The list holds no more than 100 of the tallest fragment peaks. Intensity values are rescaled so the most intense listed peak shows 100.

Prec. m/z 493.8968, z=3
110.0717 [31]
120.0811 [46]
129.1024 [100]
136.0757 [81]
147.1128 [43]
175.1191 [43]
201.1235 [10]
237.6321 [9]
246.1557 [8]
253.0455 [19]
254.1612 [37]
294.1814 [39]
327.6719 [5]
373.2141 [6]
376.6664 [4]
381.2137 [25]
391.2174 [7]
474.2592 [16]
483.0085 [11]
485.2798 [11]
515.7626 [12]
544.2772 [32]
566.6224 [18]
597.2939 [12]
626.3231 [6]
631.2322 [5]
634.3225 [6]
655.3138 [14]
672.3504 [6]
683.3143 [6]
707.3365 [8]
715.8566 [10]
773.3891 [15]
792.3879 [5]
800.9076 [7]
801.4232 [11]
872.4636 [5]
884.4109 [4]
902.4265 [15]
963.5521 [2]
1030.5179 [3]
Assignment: NGDYKETQYSFK (confident)
PTMs: none
Elemental formula: C66H94N16O23
Calculated monoisotopic mass: 1478.6678 Da
Backbone bonds with an ion: 9 of 11
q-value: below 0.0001
Protein: Kinesin-like protein KIF23 (Kif23, E9Q5G3)
Position in protein: 65-76
Measured neutral mass: 1478.669 Da
Order taken from the database: G2-D3, T7-Q8
Fragment matches: {"F immonium": 120.0811, "y1-H2O": 129.1024, "Y immonium": 136.0757, "y1": 147.1128, "y2": 294.1814, "y3": 381.2137, "y8 2+": 515.7626, "y4": 544.2772, "y9 2+": 597.2939, "y5-NH3": 655.3138, "y11 2+": 683.3143, "y6": 773.3891, "y7-H2O": 884.4109, "y7": 902.4265, "y8": 1030.5179}

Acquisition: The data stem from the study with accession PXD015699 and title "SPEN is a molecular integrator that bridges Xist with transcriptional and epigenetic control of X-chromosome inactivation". Sample: Mus musculus. The sample: material: nuclear extract; extract: GFP-trap immunoprecipitate. Proteins were proteolysed with trypsin. Note that the data were acquired on Q Exactive HF-X with HCD fragmentation.